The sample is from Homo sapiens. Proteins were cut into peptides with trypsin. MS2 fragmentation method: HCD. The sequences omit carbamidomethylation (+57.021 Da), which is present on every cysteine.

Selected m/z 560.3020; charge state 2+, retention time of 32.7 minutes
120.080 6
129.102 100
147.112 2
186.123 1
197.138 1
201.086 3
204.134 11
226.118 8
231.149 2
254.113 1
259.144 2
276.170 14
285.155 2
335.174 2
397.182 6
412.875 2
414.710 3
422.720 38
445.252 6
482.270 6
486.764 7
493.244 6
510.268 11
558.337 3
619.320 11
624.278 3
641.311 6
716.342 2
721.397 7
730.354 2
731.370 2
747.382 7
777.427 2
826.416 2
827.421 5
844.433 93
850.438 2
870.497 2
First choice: FKPQGNIMGK (prob. 99%)
Modified residues: none
Elemental formula: C50H82N14O13S
Calculated monoisotopic mass: 1118.5906 Da
Bonds covered: 7 of 9
From protein: Solute carrier family 15 member 1 (SLC15A1, P46059)
Species: Homo sapiens
Order not fixed by the main ion series: G5-I7
Fragment annotation: {"y1-H2O": 129.102, "y8": 844.433, "y8²⁺": 422.720, "b2": 276.170, "y6": 619.320, "int(PQGNI)": 510.268, "y2": 204.134, "int(PQ)": 226.118, "y7": 747.382, "y9²⁺": 486.764, "int(PQGN)": 397.182, "immonium F": 120.080, "y3": 335.174, "b2-NH3": 259.144, "y1": 147.112, "y7-NH3": 730.354, "int(GNI)": 285.155, "y2-H2O": 186.123}